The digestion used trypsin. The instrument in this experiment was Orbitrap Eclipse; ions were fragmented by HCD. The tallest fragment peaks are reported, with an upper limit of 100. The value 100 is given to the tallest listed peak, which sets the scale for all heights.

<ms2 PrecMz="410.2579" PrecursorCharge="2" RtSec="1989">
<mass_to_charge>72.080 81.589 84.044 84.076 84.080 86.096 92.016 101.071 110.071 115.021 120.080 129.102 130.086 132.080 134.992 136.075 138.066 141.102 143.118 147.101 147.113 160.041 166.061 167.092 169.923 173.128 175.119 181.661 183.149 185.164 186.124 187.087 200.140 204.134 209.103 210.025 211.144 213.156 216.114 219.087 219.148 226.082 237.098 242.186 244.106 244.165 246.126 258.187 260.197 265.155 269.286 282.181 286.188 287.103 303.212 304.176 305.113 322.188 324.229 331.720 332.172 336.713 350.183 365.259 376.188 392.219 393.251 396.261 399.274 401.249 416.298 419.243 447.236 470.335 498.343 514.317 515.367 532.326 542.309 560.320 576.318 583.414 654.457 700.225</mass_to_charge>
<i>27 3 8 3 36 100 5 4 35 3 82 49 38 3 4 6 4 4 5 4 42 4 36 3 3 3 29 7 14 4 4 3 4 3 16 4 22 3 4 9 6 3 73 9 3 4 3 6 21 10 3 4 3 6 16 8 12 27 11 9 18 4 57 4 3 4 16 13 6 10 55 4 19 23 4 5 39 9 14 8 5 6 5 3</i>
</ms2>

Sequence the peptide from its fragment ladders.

Precursor m/z 410.2579, charge 2+, neutral mass 818.501 Da.

y ladder from the C-terminus, baseline water + proton = 19.018:
y1 147.113: +128.095 = K
y2 260.197: +113.084 = L/I
y4 470.335: +210.138 = a gap that could be L/I + P
y5 583.414: +113.079 = L/I
y6 654.457: +71.043 = A
How far from the last y ion to MH+? 165.05 = H with the terminal +27.99

b fragments, read from the N-terminus, starting with one proton (1.007):
b1 166.061: +165.054 = H with the terminal +27.99
b2 237.098: +71.037 = A
b3 350.183: +113.085 = L/I
b4 447.236: +97.053 = P
b5 560.320: +113.084 = L/I
Final b -> MH+ less water: 241.18 = a gap that could be K + L/I

Peptide: [Formyl]-HAIPIIK | calculated mass: 818.501 Da. The masses do not tell L from I, so that choice is not read from the ladders.

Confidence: very likely, 90%
Matched peaks: imm(K-NH3) (84.080), imm(L/I) (86.096), imm(H) (110.071), y1-H2O (129.102), y1-NH3 (130.086), a1 (138.066), y1 (147.113), b1 (166.061), internal IP-CO (183.149), a2 (209.103), internal IP (211.144), b2-H2O (219.087), b2 (237.098), y2-H2O (242.186), y2 (260.197), internal AIP (282.181), a3 (322.188), internal IPI (324.229), b3-H2O (332.172), b3 (350.183), precursor-H2O++ (401.249), a4 (419.243), b4 (447.236), y4 (470.335), a5 (532.326), b5-H2O (542.309), b5 (560.320), y5 (583.414), y6 (654.457)